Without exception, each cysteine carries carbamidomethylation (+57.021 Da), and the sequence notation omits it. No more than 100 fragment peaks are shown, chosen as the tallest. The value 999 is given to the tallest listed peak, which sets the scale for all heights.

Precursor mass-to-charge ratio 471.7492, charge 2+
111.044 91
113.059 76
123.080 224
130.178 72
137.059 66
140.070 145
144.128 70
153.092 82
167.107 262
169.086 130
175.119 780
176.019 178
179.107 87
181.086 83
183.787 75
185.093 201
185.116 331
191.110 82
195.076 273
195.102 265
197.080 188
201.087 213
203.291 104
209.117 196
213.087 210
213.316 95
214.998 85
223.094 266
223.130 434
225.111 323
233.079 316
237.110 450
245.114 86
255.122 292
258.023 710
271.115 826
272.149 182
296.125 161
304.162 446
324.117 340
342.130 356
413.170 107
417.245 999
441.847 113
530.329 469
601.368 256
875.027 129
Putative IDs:
1) [-17.0265]-QTEALLER - very high, 99%
Modifications: cyclisation to pyroglutamate on the N-terminus | Calculated mass: 941.4818 Da | Mass error: +2.2 ppm | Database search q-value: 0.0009 | Measured neutral mass: 941.484 Da
Ions assigned: 175.12 -> y1, 185.09 -> a2, 195.08 -> b2-H2O, 213.09 -> b2, 304.16 -> y2, 324.12 -> b3-H2O, 342.13 -> b3, 413.17 -> b4, 417.25 -> y3, 530.33 -> y4, 601.37 -> y5

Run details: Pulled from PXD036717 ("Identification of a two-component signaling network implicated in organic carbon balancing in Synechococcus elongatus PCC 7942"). This one is from Synechococcus elongatus PCC 7942 = FACHB-805. enzyme=trypsin. The experiment used Q Exactive as its mass spectrometer. These are deconvoluted peaks, so an ion of higher charge, the precursor included, can appear at its 1+ m/z.